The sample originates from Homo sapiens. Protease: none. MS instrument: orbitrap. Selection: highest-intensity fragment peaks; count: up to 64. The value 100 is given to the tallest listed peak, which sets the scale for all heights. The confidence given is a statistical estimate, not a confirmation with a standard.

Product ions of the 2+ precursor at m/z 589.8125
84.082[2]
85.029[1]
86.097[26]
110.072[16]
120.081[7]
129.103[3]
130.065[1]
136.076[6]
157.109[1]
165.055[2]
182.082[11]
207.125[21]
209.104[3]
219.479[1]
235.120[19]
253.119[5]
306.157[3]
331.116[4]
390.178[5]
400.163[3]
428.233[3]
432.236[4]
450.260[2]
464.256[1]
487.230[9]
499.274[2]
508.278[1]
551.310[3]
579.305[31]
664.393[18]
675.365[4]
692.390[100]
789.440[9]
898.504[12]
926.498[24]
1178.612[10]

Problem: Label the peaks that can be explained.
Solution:
mz,ion
86.097,Imm-L/I
110.072,Imm-H
120.081,Imm-F
136.076,Imm-Y
182.082,y(1)
207.125,int PH-CO
209.104,int HA
235.120,int PH
253.119,y(2)
306.157,int PHA
390.178,y(3)
432.236,b(3)
487.230,y(4)
499.274,b(8) 2+
551.310,a(4)
579.305,b(4)
664.393,a(5)
675.365,b(5)-NH3
692.390,b(5)
789.440,b(6)
898.504,a(7)
926.498,b(7)
1178.612,precursor

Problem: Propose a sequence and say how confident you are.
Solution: RFQFLPHAY
ID confidence: almost certain, 99%

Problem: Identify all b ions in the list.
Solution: b3, b4, b5, b6, b7 and b8.

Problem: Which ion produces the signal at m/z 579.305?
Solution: Identity of m/z 579.305: b(4) - the first 4 residues (RFQF), charge 1+.

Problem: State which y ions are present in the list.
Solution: y1, y2, y3 and y4.

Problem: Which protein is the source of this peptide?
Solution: DNA-directed RNA polymerase I subunit RPA1 (POLR1A, O95602), residues 1318 to 1326.